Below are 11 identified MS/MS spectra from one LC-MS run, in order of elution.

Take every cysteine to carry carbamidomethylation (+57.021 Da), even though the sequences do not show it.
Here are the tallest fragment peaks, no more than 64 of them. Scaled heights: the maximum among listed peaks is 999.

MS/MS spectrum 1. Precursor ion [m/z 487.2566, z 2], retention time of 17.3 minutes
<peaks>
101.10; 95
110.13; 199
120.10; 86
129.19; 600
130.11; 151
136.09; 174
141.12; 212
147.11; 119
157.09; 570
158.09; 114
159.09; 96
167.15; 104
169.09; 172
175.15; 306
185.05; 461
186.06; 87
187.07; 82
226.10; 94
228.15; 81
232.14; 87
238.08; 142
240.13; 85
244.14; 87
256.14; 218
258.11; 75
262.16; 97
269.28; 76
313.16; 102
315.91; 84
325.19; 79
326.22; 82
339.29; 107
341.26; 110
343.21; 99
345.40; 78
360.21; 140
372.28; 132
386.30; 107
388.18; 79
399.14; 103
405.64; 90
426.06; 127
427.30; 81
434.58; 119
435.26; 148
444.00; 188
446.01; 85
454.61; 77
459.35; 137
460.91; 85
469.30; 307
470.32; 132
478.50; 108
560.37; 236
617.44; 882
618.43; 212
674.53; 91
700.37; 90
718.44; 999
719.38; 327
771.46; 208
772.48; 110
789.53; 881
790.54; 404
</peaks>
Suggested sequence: SPATGTVQGR
Conf.: 99%
Next best: none
Interpreted peaks: 175.15 (y1), 232.14 (y2), 360.21 (y3), 459.35 (y4), 560.37 (y5), 617.44 (y6), 718.44 (y7), 789.53 (y8), 444.00 (y9^2+), 185.05 (b2), 256.14 (b3), 343.21 (y3-17), 700.37 (y7-18), 167.15 (b2-18), 238.08 (b3-18), 339.29 (b4-18), 157.09 (a2), 228.15 (a3), 386.30 (a5 or y8-18^2+), 771.46 (y8-18 or a9), 478.50 (p-18^2+), 618.43 (y6 isotope), 719.38 (y7 isotope), 790.54 (y8 isotope)

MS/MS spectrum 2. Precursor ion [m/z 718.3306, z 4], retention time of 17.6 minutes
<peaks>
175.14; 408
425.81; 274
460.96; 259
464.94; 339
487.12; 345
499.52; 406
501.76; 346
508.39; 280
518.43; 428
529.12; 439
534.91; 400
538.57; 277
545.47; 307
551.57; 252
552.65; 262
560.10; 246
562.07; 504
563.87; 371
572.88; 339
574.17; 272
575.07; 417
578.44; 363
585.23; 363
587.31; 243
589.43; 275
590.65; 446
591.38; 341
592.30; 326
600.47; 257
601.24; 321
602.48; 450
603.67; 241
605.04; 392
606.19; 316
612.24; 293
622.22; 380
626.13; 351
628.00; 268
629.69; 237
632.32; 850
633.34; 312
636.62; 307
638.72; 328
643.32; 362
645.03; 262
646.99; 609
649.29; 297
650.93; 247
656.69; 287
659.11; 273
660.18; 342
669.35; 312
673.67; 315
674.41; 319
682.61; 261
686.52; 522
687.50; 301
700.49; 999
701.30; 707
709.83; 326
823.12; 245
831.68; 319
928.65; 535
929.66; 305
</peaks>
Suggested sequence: KKAESSSDSSDSDSSEDEAPAKPVSTTK
Conf.: 90%
Next best: none
Interpreted peaks: 632.32 (y6), 928.65 (y9), 460.96 (b9^2+), 622.22 (y18^3+ or y12^2+), 831.68 (y16^2+ or y8), 633.34 (y6 isotope), 929.66 (y9 isotope)

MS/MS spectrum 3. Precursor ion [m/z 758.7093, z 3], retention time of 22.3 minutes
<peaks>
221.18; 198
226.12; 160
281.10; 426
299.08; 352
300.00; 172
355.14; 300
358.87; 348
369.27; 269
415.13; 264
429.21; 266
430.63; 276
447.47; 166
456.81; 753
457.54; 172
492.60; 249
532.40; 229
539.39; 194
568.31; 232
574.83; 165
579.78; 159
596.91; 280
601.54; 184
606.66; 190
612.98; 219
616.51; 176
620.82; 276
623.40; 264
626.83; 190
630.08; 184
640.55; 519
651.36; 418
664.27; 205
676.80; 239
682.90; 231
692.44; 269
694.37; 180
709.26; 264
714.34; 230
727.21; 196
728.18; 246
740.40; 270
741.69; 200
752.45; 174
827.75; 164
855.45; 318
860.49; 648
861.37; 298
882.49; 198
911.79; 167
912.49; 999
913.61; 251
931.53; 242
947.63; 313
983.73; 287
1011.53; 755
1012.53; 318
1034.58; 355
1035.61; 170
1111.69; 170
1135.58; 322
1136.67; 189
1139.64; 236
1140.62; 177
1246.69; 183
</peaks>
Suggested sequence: RGPEVTSQGVQTSSPACKQEK
Conf.: 99%
Next best: none
Interpreted peaks: 532.40 (y4), 692.44 (y5), 860.49 (y7), 947.63 (y8), 1034.58 (y9), 1135.58 (y10), 568.31 (y10^2+), 539.39 (b5), 855.45 (b8), 912.49 (b9), 456.81 (b9^2+), 1011.53 (b10), 1139.64 (b11), 620.82 (b12^2+), 664.27 (b13^2+), 623.40 (b6-17 or y11-18^2+), 861.37 (y7 isotope), 913.61 (b9 isotope), 1012.53 (b10 isotope), 1035.61 (y9 isotope), 1136.67 (y10 isotope), 1140.62 (b11 isotope)

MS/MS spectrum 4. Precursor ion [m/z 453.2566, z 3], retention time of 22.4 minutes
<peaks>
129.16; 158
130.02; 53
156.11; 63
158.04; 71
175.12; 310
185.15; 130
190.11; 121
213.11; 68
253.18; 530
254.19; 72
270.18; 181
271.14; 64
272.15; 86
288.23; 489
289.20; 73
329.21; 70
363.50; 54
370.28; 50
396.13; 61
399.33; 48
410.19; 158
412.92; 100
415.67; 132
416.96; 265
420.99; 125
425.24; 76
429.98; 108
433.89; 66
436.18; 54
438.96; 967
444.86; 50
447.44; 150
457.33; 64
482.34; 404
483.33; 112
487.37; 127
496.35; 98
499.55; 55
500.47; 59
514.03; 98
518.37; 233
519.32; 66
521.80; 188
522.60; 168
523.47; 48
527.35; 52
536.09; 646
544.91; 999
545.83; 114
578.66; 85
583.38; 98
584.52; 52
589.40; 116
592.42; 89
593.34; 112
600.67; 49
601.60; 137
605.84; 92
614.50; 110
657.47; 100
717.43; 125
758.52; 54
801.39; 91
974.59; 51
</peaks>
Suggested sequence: IRPDTTRTELR
Conf.: 99%
Next best: none
Interpreted peaks: 175.12 (y1), 288.23 (y2), 518.37 (y4), 438.96 (y7^2+), 496.35 (y8^2+), 544.91 (y9^2+), 415.67 (y10^3+), 270.18 (b2), 482.34 (b4), 420.99 (b7^2+), 536.09 (b9^2+), 592.42 (b10^2+), 158.04 (y1-17), 399.33 (y3-18), 429.98 (y7-18^2+), 487.37 (y8-18^2+), 253.18 (b2-17), 583.38 (b5 or b10-18^2+), 447.44 (p-18^3+), 483.33 (b4 isotope), 519.32 (y4 isotope)

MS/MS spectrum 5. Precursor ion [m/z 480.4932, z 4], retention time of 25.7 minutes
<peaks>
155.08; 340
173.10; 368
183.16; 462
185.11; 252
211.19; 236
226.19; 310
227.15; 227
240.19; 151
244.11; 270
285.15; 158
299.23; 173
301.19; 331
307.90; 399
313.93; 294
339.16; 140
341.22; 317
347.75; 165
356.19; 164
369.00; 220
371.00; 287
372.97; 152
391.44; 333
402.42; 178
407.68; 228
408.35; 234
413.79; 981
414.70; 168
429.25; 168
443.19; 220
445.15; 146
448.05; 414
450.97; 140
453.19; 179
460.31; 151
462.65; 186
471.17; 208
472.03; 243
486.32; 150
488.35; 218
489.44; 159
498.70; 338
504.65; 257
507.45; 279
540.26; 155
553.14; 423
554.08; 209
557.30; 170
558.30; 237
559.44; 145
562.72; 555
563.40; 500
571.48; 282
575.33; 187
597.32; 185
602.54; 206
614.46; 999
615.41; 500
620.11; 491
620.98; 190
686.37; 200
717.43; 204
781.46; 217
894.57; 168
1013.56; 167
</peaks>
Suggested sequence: SPEEDQEPIISHQKPGK
Conf.: 98%
Next best: none
Interpreted peaks: 301.19 (y3), 429.25 (y4), 557.30 (y5), 347.75 (y6^2+), 781.46 (y7), 391.44 (y7^2+), 894.57 (y8), 448.05 (y8^2+), 553.14 (y10^2+), 185.11 (b2), 443.19 (b4), 558.30 (b5), 686.37 (b6)

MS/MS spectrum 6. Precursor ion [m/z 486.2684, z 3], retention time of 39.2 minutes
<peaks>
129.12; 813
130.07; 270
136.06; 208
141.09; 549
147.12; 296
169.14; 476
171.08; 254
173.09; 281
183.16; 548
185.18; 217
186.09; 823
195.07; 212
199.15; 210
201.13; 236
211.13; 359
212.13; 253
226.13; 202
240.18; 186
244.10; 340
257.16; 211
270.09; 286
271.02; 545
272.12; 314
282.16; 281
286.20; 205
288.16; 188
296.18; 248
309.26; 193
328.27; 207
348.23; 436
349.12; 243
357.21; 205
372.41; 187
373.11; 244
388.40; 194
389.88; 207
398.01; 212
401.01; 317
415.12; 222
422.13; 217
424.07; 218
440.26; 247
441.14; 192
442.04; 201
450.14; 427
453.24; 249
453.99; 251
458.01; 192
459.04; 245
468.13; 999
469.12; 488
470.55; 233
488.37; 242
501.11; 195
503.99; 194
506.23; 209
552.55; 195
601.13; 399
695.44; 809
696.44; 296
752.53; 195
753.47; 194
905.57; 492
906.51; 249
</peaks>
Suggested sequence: ANAPPTPLPLHSNK
Conf.: 99%
Next best: none
Interpreted peaks: 147.12 (y1), 348.23 (y3), 695.44 (y6), 905.57 (y8), 453.24 (y8^2+), 503.99 (y9^2+), 552.55 (y10^2+), 601.13 (y11^2+), 401.01 (y11^3+), 186.09 (b2), 257.16 (b3), 129.12 (y1-18), 169.14 (b2-17), 240.18 (b3-17), 696.44 (y6 isotope), 906.51 (y8 isotope)

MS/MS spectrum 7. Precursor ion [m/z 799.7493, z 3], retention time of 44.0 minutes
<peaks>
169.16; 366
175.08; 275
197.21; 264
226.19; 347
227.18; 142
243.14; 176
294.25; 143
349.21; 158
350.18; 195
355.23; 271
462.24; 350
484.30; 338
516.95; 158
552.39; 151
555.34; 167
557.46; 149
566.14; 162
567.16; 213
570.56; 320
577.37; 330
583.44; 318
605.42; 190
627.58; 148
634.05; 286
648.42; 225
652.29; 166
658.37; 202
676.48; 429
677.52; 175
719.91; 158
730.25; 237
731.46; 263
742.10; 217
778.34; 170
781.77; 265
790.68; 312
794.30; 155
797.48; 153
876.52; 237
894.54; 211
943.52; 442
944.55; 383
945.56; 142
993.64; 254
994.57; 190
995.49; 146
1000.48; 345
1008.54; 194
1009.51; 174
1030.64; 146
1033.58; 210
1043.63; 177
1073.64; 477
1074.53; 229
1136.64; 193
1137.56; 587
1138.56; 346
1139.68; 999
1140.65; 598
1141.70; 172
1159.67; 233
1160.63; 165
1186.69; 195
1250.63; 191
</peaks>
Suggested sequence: VKEGYVPQEEVPVYENKYVK
Conf.: 90%
Next best: none
Interpreted peaks: 943.52 (y7), 1139.68 (y9), 570.56 (y9^2+), 577.37 (b5), 676.48 (b6), 1030.64 (b9), 1159.67 (b10), 658.37 (b6-18), 648.42 (a6), 677.52 (b6 isotope), 1140.65 (y9 isotope), 1160.63 (b10 isotope)

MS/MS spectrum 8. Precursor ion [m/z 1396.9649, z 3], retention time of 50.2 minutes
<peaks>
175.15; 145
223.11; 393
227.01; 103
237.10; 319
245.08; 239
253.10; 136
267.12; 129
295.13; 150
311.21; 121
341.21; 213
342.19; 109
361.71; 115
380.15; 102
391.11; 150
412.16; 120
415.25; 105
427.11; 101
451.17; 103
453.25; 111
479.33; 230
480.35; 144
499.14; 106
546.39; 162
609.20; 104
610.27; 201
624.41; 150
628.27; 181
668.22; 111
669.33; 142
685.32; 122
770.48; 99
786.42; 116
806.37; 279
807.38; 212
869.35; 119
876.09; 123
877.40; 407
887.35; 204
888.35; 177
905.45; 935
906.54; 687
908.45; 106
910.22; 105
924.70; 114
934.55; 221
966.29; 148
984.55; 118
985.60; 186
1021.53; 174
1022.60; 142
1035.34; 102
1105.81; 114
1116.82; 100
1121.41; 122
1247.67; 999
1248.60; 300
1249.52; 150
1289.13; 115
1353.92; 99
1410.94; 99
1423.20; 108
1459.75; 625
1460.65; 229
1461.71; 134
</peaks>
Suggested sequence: HDSSPPNAVPNTADEGIADTLPENASEPDPESTSSLNQER
Conf.: 90%
Next best: none
Interpreted peaks: 175.15 (y1), 546.39 (y4), 934.55 (y8), 1021.53 (y9), 1247.67 (y11), 624.41 (y11^2+), 1459.75 (y13), 253.10 (b2), 427.11 (b4), 311.21 (b6^2+), 806.37 (b8), 905.45 (b9), 453.25 (b9^2+), 415.25 (y3-17), 984.55 (b10-18), 906.54 (b9 isotope), 1022.60 (y9 isotope), 1248.60 (y11 isotope), 1460.65 (y13 isotope)

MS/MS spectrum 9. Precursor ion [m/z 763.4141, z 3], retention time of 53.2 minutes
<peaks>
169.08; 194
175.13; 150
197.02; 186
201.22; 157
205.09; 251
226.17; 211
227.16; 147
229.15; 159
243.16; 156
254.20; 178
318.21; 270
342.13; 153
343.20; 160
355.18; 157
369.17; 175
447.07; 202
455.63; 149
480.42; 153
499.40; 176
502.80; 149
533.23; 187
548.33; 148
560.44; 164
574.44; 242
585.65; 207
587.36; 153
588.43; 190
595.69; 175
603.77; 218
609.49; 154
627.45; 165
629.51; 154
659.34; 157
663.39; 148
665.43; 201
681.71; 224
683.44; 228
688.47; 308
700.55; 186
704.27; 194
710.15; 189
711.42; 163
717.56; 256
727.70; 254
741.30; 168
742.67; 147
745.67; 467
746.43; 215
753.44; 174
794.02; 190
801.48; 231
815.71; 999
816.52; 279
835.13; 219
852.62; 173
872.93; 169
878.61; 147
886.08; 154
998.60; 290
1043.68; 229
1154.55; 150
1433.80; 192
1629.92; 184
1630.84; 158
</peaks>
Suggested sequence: M(ox)GLEVIPVTSTTNKITVQQGR
Conf.: 99%
Next best: none
Interpreted peaks: 175.13 (y1), 587.36 (y5), 688.47 (y6), 801.48 (y7), 1043.68 (y9), 1433.80 (y13), 717.56 (y13^2+), 1629.92 (y15), 815.71 (y15^2+), 205.09 (b2), 318.21 (b3), 659.34 (b6), 343.20 (y3-17), 1630.84 (y15 isotope)

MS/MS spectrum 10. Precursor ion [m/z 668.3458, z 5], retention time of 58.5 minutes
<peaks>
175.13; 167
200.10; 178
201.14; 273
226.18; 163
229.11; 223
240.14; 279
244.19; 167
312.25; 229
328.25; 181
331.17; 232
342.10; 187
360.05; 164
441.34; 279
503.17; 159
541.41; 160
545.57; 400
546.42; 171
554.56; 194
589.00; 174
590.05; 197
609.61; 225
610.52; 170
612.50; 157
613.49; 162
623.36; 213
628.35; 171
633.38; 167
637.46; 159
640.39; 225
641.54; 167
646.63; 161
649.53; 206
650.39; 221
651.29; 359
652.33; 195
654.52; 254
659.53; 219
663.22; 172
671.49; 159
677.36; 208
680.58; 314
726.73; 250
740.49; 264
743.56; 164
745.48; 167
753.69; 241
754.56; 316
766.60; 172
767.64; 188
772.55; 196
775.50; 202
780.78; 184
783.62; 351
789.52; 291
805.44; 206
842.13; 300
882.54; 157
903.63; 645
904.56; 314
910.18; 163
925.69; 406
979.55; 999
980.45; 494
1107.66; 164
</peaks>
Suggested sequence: FVDRQKEVNENFAIDLIAQQPVNEVEHR
Conf.: 99%
Next best: none
Interpreted peaks: 175.13 (y1), 312.25 (y2), 441.34 (y3), 783.62 (y6), 882.54 (y7), 979.55 (y8), 1107.66 (y9), 554.56 (y9^2+), 680.58 (b11^2+), 789.52 (b13^2+), 903.63 (b15^2+ or b7), 980.45 (y8 isotope)

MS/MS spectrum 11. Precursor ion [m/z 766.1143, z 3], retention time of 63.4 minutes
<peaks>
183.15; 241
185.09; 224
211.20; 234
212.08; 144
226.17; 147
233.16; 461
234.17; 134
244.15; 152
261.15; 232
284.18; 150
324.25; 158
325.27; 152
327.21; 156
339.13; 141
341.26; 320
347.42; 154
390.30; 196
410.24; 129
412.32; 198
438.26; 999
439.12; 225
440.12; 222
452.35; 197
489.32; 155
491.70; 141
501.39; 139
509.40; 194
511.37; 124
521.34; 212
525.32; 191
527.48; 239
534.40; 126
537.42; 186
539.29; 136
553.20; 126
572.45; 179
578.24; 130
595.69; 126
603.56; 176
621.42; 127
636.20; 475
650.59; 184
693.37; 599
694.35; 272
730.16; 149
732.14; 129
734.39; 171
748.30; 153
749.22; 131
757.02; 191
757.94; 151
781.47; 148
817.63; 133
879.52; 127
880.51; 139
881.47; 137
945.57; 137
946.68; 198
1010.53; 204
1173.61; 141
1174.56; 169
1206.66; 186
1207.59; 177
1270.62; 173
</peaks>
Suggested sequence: VLAATAPTAGIPILQSVPSAPPPK
Conf.: 90%
Next best: none
Interpreted peaks: 244.15 (y2), 341.26 (y3), 438.26 (y4), 509.40 (y5), 693.37 (y7), 347.42 (y7^2+), 879.52 (y9), 284.18 (b3), 527.48 (b6), 226.17 (y2-18), 324.25 (y3-17), 636.20 (b14-18^2+), 439.12 (y4 isotope), 694.35 (y7 isotope)

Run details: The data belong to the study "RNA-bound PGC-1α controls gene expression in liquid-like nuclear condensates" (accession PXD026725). Sample: Mus musculus. The digesting enzyme was trypsin. Low-resolution MS/MS; allow 0.5 m/z on fragment masses.